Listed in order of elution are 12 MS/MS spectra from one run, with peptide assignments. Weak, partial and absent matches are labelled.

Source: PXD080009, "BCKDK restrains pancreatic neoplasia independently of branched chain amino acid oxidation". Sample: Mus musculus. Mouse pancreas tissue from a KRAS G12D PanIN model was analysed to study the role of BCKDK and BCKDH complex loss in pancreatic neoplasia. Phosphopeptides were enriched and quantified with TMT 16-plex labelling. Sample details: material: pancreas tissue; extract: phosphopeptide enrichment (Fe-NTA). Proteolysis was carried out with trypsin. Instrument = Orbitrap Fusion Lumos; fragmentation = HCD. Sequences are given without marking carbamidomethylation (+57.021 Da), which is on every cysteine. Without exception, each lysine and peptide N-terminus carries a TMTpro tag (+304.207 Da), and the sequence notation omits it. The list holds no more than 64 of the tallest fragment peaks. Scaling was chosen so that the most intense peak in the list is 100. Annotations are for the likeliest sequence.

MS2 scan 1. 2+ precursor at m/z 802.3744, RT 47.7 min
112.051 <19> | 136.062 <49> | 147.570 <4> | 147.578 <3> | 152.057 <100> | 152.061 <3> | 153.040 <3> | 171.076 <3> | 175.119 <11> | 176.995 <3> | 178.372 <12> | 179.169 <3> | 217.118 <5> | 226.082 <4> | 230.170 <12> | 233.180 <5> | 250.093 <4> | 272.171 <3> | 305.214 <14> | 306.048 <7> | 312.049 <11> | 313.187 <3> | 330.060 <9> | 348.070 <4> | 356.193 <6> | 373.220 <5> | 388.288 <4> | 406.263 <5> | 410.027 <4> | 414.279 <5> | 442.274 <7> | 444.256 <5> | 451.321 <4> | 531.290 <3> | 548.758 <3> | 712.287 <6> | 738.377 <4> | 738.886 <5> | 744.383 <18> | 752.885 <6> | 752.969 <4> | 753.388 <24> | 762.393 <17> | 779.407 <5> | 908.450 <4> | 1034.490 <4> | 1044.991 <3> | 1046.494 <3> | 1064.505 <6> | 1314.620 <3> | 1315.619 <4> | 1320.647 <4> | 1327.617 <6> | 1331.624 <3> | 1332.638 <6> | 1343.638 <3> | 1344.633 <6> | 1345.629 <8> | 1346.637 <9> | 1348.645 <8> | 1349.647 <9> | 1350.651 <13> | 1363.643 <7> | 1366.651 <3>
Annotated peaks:
* 175.12 = y1
* 373.22 = y3
* 444.26 = y4
* 531.29 = y5
* 779.41 = y7
* 908.45 = y8
* 442.27 = b1
* 356.19 = y3-NH3
* 1064.51 = y10-H3PO4
* 414.28 = a1
* 753.39 = prec-H3PO4++
* 305.21 = cleaved tag
Suggested sequence: HSS(+79.97)ETFSAPTR
Match confidence: low, 50%
Also possible: HS(+79.97)SETFSAPTR (low, 45%)
Too few site-determining ions to place the modification firmly.

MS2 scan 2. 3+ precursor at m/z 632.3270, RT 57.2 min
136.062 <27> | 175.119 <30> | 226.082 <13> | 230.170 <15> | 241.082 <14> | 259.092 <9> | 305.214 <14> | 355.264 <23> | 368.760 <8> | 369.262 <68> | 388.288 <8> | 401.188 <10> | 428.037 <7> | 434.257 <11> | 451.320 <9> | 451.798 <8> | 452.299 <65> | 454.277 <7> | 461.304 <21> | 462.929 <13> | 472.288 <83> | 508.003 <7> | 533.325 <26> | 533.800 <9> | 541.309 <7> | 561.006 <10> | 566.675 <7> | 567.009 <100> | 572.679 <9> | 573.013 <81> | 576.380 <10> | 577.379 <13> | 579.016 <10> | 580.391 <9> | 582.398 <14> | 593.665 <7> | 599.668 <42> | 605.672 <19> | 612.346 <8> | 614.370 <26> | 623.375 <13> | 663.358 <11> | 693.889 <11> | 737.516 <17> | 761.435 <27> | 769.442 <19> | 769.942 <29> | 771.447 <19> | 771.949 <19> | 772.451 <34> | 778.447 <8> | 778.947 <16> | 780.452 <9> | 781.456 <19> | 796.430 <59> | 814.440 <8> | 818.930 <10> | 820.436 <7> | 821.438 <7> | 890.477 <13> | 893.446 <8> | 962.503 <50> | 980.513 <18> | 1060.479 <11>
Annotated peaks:
* 175.12 = y1
* 472.29 = y4
* 737.52 = b1
* 369.26 = b1++
* 454.28 = y4-H2O
* 541.31 = y5-H3PO4
* 612.35 = y6-H3PO4
* 796.43 = y8-H3PO4
* 1060.48 = y10-H3PO4
* 452.30 = b3-H3PO4++
* 663.36 = b7-H3PO4++
* 599.67 = prec-H3PO4+++
* 305.21 = cleaved tag
Suggested sequence: KPS(+79.97)PSAS(+79.97)PTVR
Match confidence: high, 98%

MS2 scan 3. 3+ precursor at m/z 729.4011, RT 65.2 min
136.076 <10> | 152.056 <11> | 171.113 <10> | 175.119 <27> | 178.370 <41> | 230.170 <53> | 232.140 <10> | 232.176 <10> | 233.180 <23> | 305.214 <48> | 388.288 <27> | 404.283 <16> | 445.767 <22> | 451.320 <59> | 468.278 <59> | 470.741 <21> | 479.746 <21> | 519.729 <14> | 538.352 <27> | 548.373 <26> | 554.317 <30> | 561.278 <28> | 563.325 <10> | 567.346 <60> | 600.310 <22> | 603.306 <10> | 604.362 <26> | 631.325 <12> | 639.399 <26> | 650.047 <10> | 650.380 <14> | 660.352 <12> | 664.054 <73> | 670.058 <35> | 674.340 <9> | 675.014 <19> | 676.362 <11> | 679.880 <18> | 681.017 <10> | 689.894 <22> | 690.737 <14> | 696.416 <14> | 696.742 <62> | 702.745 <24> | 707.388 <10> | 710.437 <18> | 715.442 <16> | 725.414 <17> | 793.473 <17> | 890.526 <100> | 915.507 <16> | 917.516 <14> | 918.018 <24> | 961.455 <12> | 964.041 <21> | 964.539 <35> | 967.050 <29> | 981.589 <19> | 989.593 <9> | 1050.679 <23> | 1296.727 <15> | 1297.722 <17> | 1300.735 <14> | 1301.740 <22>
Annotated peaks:
* 451.32 = y1
* 538.35 = y2
* 639.40 = y3
* 710.44 = y4
* 981.59 = y7
* 603.31 = b5++
* 554.32 = b5-H3PO4++
* 689.89 = b8-H3PO4++
* 725.41 = b9-H3PO4++
* 696.74 = prec-H3PO4+++
* 305.21 = cleaved tag
Suggested sequence: KEGS(+79.97)DGTLATSK
Match confidence: high, 99%

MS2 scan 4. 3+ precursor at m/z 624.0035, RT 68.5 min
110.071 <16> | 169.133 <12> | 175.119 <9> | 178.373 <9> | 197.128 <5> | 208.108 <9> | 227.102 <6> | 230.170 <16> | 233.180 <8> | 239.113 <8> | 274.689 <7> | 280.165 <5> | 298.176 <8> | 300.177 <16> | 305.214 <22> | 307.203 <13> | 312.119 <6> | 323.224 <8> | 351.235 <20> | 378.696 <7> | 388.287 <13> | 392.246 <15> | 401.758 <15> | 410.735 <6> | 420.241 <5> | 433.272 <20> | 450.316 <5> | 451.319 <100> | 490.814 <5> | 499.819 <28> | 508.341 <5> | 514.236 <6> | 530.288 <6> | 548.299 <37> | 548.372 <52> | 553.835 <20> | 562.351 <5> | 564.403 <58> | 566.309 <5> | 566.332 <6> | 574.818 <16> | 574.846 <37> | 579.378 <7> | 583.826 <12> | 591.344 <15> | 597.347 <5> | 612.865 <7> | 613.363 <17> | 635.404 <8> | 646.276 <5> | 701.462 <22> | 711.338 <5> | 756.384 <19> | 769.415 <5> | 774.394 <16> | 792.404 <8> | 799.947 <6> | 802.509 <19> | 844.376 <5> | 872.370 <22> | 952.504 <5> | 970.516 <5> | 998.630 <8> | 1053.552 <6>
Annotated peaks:
* 451.32 = y1
* 564.40 = y2
* 701.46 = y3
* 351.24 = y3++
* 802.51 = y4
* 401.76 = y4++
* 998.63 = y6
* 499.82 = y6++
* 612.87 = y8++
* 392.25 = b1
* 646.28 = b3
* 872.37 = b5
* 490.81 = y6-H2O++
* 548.30 = b3-H3PO4
* 774.39 = b5-H3PO4
* 970.52 = b7-H3PO4
* 844.38 = a5
* 591.34 = prec-H3PO4+++
* 169.13 = PV-CO internal
* 197.13 = PV internal
* 227.10 = PE internal
* 239.11 = TH internal
* 280.17 = PVT-H2O internal
* 298.18 = PVT internal
* 110.07 = immonium H
* 305.21 = cleaved tag
Suggested sequence: SSS(+79.97)PEPVTHLK
Match confidence: medium, 75%
Also possible: SS(+79.97)SPEPVTHLK (very low, 20%)
Too few site-determining ions to place the modification firmly.

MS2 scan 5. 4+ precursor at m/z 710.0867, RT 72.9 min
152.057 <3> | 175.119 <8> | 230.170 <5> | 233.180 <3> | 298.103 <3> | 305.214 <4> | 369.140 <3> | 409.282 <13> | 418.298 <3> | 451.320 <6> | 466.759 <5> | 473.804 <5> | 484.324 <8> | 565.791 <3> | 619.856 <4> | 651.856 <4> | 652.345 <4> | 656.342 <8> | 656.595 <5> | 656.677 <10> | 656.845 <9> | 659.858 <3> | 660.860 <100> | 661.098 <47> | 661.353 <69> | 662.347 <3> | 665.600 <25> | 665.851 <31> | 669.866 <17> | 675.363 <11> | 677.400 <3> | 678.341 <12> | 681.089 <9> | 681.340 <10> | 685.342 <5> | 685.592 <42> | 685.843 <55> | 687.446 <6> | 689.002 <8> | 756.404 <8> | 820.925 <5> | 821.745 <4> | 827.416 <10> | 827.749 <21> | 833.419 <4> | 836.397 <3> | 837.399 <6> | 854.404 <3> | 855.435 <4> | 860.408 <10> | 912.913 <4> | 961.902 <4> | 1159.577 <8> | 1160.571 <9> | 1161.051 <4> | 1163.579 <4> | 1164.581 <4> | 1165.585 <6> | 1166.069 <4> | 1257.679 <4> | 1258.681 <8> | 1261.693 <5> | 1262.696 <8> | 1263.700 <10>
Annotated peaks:
* 175.12 = y1
* 409.28 = y4++
* 473.80 = y5++
* 619.86 = y7++
* 756.40 = y10++
* 820.93 = y11++
* 689.00 = y14+++
* 687.45 = y3-NH3
* 855.44 = y12-H3PO4++
* 675.36 = b4-H3PO4
* 466.76 = b6-H3PO4++
* 961.90 = b14-H3PO4++
* 685.59 = prec-H3PO4++++
* 305.21 = cleaved tag
* 685.84 = prec-H3PO4++++ iso1
Suggested sequence: T(+79.97)ASETRS(+79.97)EGSEYEEIPKR
Match confidence: low, 45%
Also possible: TAS(+79.97)ETRS(+79.97)EGSEYEEIPKR (very low, 30%); TASET(+79.97)RS(+79.97)EGSEYEEIPKR (very low, 5%)
Too few site-determining ions to place the modification firmly.

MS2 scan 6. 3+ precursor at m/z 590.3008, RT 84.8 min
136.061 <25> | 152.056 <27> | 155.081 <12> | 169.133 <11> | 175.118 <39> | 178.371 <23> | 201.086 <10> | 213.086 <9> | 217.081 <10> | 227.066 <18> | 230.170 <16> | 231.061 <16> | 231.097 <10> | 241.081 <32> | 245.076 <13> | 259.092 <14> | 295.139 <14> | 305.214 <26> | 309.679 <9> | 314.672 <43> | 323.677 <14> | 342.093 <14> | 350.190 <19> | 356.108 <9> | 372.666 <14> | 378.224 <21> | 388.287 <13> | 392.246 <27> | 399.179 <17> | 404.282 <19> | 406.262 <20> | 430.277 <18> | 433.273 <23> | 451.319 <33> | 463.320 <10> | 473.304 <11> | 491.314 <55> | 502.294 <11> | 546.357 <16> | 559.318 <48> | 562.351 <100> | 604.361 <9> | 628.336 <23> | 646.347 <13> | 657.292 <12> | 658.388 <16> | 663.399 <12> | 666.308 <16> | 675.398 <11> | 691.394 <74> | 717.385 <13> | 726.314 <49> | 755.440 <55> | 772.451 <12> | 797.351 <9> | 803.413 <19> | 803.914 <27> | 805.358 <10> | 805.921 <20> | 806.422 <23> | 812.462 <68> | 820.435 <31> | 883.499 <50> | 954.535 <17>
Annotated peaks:
* 175.12 = y1
* 430.28 = y4
* 559.32 = y5
* 658.39 = y6
* 755.44 = y7
* 378.22 = y7++
* 812.46 = y8
* 883.50 = y9
* 954.54 = y10
* 657.29 = b4
* 502.29 = b3-H3PO4
* 646.35 = b5-H3PO4
* 726.31 = b5-H2O
* 717.39 = b6-H3PO4
* 797.35 = b6-H2O
* 305.21 = cleaved tag
Suggested sequence: GS(+79.97)AGSAAAGPVEAAIR
Match confidence: high, 99%

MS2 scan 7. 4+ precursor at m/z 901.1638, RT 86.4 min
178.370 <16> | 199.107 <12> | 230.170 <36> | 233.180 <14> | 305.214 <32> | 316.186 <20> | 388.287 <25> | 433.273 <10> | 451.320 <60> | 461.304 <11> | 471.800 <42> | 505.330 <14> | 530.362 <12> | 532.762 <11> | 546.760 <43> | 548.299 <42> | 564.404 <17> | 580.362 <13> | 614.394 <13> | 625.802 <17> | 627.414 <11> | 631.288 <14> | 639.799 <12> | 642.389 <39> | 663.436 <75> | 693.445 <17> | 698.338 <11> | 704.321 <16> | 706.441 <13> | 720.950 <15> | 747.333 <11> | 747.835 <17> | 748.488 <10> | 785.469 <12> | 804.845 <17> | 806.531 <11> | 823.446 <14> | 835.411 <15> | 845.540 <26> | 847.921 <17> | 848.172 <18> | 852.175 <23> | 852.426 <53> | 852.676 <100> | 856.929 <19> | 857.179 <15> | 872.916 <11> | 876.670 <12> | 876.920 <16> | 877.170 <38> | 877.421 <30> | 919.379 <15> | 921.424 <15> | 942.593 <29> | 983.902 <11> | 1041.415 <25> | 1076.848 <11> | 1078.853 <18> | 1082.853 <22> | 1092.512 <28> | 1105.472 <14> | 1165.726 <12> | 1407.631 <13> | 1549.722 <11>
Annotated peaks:
* 451.32 = y1
* 564.40 = y2
* 693.45 = y3
* 806.53 = y4
* 663.44 = y6++
* 720.95 = y7++
* 785.47 = y8++
* 433.27 = b1
* 639.80 = b9++
* 1105.47 = b8-NH3
* 631.29 = b9-NH3++
* 876.67 = prec-H3PO4++++
* 305.21 = cleaved tag
* 876.92 = prec-H3PO4++++ iso1
* 877.17 = prec-H3PO4++++ iso2
* 877.42 = prec-H3PO4++++ iso3
Suggested sequence: QNGSNDSDRY(+79.97)S(+79.97)DNDEDSKIELK
Match confidence: low, 40%
Also possible: QNGS(+79.97)NDS(+79.97)DRYSDNDEDSKIELK (very low, 15%); QNGS(+79.97)NDSDRYS(+79.97)DNDEDSKIELK (very low, 10%); QNGSNDS(+79.97)DRYS(+79.97)DNDEDSKIELK (very low, 10%)
Too few site-determining ions to place the modification firmly.

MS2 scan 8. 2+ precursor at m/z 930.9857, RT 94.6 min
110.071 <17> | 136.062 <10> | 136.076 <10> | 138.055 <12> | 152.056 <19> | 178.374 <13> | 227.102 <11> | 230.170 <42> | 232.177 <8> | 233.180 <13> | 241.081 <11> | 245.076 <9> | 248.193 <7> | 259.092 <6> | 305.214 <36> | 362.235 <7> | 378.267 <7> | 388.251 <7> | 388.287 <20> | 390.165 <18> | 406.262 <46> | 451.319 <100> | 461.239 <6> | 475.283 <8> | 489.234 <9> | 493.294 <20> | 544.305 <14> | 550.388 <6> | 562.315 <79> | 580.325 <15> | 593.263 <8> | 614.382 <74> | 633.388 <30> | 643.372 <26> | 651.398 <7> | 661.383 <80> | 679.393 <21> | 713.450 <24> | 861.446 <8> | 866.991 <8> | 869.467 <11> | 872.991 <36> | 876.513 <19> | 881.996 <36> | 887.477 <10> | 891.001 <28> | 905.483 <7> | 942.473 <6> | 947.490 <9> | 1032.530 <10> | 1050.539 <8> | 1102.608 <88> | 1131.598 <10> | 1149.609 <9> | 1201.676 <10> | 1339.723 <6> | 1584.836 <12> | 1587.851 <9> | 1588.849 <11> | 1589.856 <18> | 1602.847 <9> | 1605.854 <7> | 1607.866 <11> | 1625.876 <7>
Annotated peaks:
* 451.32 = y1
* 614.38 = y2
* 713.45 = y3
* 876.51 = y4
* 1102.61 = y6
* 1201.68 = y7
* 406.26 = b1
* 493.29 = b2
* 475.28 = b2-H2O
* 562.32 = b3-H3PO4
* 661.38 = b4-H3PO4
* 887.48 = b6-H3PO4
* 1050.54 = b7-H3PO4
* 1149.61 = b8-H3PO4
* 378.27 = a1
* 882.00 = prec-H3PO4++
* 227.10 = PE internal
* 390.17 = PEY internal
* 489.23 = VPEY internal
* 136.08 = immonium Y
* 305.21 = cleaved tag
Suggested sequence: TSS(+79.97)VPEYVYK
Match confidence: high, 98%

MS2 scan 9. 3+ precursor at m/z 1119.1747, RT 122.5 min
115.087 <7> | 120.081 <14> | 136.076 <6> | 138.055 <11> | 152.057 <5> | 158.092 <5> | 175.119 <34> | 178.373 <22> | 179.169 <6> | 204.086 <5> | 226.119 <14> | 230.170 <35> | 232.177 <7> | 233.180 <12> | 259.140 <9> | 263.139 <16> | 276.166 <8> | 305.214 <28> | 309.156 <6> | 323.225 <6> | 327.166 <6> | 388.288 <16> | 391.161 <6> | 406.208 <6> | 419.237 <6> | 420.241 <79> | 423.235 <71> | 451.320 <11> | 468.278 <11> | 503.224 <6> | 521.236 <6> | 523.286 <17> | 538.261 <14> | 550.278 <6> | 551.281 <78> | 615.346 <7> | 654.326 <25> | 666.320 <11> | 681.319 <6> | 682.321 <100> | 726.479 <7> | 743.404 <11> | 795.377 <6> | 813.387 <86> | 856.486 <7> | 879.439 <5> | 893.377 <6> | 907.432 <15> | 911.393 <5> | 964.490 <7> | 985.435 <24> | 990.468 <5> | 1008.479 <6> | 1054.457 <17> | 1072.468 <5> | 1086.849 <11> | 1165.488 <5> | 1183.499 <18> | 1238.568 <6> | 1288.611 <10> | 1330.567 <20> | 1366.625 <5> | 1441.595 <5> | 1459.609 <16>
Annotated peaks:
* 175.12 = y1
* 276.17 = y2
* 423.24 = y3
* 538.26 = y4
* 666.32 = y5
* 813.39 = y6
* 985.44 = y8
* 420.24 = b1
* 551.28 = b2
* 682.32 = b3
* 907.43 = b5
* 1008.48 = b6
* 1238.57 = b8
* 1366.63 = b9
* 964.49 = b11++
* 158.09 = y1-NH3
* 259.14 = y2-NH3
* 406.21 = y3-NH3
* 521.24 = y4-NH3
* 795.38 = y6-H2O
* 911.39 = y7-NH3
* 1054.46 = y9-H3PO4
* 1183.50 = y10-H3PO4
* 1330.57 = y11-H3PO4
* 1459.61 = y12-H3PO4
* 1288.61 = y19-H3PO4++
* 990.47 = b6-H2O
* 523.29 = a2
* 654.33 = a3
* 879.44 = a5
* 226.12 = PQ internal
* 309.16 = PQT-H2O internal
* 327.17 = PQT internal
* 391.16 = DFQ internal
* 120.08 = immonium F
* 305.21 = cleaved tag
Suggested sequence: DMMPQTTEQKEFES(+79.97)GDFQDFTR
Match confidence: high, 99%

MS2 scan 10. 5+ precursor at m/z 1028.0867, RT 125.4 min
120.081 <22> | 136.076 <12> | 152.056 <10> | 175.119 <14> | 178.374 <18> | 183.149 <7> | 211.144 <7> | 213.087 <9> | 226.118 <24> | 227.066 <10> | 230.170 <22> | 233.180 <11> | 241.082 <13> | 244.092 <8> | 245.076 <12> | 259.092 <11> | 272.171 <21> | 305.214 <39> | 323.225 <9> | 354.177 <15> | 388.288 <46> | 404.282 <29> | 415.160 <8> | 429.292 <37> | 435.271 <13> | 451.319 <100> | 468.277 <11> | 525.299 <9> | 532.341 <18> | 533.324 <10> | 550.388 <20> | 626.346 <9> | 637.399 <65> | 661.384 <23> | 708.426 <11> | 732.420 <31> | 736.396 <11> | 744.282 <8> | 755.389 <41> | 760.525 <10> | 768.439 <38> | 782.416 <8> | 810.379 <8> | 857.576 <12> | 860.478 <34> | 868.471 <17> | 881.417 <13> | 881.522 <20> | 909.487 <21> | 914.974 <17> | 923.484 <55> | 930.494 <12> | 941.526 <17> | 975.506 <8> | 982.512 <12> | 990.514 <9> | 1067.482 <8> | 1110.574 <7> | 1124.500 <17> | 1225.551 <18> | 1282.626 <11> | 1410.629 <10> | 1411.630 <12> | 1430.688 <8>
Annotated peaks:
* 451.32 = y1
* 637.40 = y2
* 768.44 = y3
* 881.52 = y4
* 782.42 = y10++
* 468.28 = b1
* 525.30 = b2
* 626.35 = b3
* 755.39 = b4
* 868.47 = b5
* 982.51 = b6
* 1110.57 = b7
* 1282.63 = b9
* 923.48 = b11++
* 914.97 = b11-NH3++
* 354.18 = QPQ internal
* 736.40 = GDMK internal
* 136.08 = immonium Y
* 305.21 = cleaved tag
Suggested sequence: YGTELNQGDMKPPSYDS(+79.97)DEGNETEVQPQQNSQLMWK
Match confidence: very low, 25%
Also possible: YGTELNQGDMKPPS(+79.97)YDSDEGNETEVQPQQNSQLMWK (very low, 25%); YGTELNQGDMKPPSY(+79.97)DSDEGNETEVQPQQNSQLMWK (very low, 15%); YGTELNQGDMKPPSYDSDEGNETEVQPQQNS(+79.97)QLMWK (very low, 15%)
Too few site-determining ions to place the modification firmly.

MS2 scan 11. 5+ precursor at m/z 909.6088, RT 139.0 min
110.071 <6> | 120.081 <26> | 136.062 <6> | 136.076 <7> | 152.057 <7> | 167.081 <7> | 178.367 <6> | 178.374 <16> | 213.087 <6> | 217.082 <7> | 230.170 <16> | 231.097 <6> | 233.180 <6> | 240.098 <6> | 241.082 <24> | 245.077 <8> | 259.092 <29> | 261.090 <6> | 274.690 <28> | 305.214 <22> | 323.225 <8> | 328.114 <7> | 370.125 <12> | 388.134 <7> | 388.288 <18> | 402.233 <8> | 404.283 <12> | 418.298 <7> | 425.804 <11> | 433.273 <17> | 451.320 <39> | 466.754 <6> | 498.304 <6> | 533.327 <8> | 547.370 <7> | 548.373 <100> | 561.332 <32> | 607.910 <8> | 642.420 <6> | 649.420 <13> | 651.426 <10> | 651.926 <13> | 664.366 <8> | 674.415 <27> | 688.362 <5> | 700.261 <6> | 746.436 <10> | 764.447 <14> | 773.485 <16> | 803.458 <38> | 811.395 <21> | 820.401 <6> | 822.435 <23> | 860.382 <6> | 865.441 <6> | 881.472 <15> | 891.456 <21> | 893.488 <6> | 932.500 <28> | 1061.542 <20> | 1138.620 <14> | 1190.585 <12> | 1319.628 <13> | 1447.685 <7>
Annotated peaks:
* 451.32 = y1
* 548.37 = y2
* 274.69 = y2++
* 649.42 = y3
* 764.45 = y4
* 893.49 = y5
* 433.27 = b1
* 561.33 = b2
* 674.42 = b3
* 803.46 = b4
* 932.50 = b5
* 1061.54 = b6
* 1190.59 = b7
* 1319.63 = b8
* 1447.69 = b9
* 746.44 = y4-H2O
* 217.08 = SE internal
* 231.10 = EE-CO internal
* 241.08 = EE-H2O internal
* 245.08 = DE internal
* 259.09 = EE internal
* 261.09 = EM internal
* 370.13 = EEE-H2O internal
* 388.13 = EEE internal
* 120.08 = immonium F
* 305.21 = cleaved tag
Suggested sequence: QQLEEEEEQFS(+79.97)GVQMDENVLNANSEEEMEDTPK
Match confidence: low, 50%
Also possible: QQLEEEEEQFSGVQMDENVLNANS(+79.97)EEEMEDTPK (very low, 35%)
Too few site-determining ions to place the modification firmly.

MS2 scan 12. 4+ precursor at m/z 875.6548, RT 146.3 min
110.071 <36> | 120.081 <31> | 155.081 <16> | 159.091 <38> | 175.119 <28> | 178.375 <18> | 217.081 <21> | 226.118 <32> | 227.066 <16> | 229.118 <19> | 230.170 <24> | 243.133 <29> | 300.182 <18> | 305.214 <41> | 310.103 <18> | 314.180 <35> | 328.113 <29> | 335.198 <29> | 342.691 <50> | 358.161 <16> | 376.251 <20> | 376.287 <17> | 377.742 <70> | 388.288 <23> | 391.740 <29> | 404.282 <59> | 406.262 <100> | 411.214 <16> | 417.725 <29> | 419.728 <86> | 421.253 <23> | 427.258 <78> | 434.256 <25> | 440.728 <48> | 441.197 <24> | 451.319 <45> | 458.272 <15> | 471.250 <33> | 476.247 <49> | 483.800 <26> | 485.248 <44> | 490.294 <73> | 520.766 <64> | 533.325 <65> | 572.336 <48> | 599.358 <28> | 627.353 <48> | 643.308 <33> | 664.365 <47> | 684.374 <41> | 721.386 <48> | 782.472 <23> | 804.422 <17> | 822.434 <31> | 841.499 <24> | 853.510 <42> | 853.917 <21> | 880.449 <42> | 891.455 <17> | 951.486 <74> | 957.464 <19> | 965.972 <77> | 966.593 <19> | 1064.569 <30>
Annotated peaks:
* 175.12 = y1
* 376.25 = b1
* 490.29 = b2
* 627.35 = b3
* 314.18 = b3++
* 684.37 = b4
* 342.69 = b4++
* 419.73 = b6++
* 485.25 = b7++
* 520.77 = b8++
* 643.31 = b10++
* 458.27 = y4-H3PO4
* 841.50 = y7-H3PO4
* 421.25 = y7-H3PO4++
* 965.97 = y16-H3PO4++
* 411.21 = b6-NH3++
* 951.49 = b7-H2O
* 476.25 = b7-H2O++
* 599.36 = a3
* 110.07 = immonium H
* 120.08 = immonium F
* 159.09 = immonium W
* 305.21 = cleaved tag
Suggested sequence: ANHGPGMAMNWPQFEEWSADLNRTLS(+79.97)R
Match confidence: medium, 65%
Also possible: ANHGPGMAMNWPQFEEWSADLNRT(+79.97)LSR (very low, 25%)
Too few site-determining ions to place the modification firmly.